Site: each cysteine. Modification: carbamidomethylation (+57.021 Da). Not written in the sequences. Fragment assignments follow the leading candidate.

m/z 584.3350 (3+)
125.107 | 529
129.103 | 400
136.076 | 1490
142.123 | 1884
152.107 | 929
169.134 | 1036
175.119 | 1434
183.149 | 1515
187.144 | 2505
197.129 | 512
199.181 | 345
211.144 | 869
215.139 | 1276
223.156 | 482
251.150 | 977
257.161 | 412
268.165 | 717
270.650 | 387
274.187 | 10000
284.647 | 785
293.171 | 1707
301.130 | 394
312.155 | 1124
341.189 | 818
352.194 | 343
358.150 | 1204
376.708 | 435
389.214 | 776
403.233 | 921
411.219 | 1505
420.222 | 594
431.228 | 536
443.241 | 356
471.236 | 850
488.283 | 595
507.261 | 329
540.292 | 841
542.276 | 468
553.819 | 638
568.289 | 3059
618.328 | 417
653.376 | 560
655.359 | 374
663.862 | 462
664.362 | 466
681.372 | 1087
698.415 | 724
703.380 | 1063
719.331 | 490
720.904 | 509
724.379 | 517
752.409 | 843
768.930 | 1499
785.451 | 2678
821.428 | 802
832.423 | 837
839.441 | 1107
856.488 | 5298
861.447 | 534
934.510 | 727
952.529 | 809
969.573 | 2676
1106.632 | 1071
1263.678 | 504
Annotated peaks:
y2	274.187
y8	856.488
int. PLGYH	568.289
y7	785.451
y9	969.573
a2	187.144
y5(2+)	293.171
int. PL-CO	183.149
y14(2+)	768.930
immonium Y	136.076
y1	175.119
b2	215.139
int. GYH	358.150
int. PVD	312.155
int. PLGYHL	681.372
y10	1106.632
int. HL	251.150
int. PL	211.144
int. LGYH	471.236
y3	389.214
y6	698.415
int. PLG	268.165
y10(2+)	553.819
y4	488.283
int. PLGY	431.228
b2-H2O	197.129
int. HL-CO	223.156
y12(2+) isotope	664.362
y12(2+)	663.862
y2-NH3	257.161
int. YH	301.130
Best hit: LTPLGYHLASLPVDVR
Reliability: secure, 99%
Next best: none
Mods: none
Chemical formula: C81H131N21O22
Calculated mass: 1749.9778 Da
Matched intensity: 68%
Bonds covered: 12 of 15
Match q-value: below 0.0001
Stretches of unproven order: L1-T2, P3-L4, G5-Y6

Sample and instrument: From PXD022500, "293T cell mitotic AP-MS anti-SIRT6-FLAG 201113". The sample comes from Homo sapiens. Experimental condition: strain: HEK293T; material: cells; treatment: paclitaxel (mitotic arrest); time: mitosis; medium: DMEM with 10% fetal bovine serum; extract: anti-FLAG immunoprecipitation, in-gel digest. Protein digestion was performed with trypsin. The instrument in this experiment was Q Exactive HF; ions were fragmented by HCD.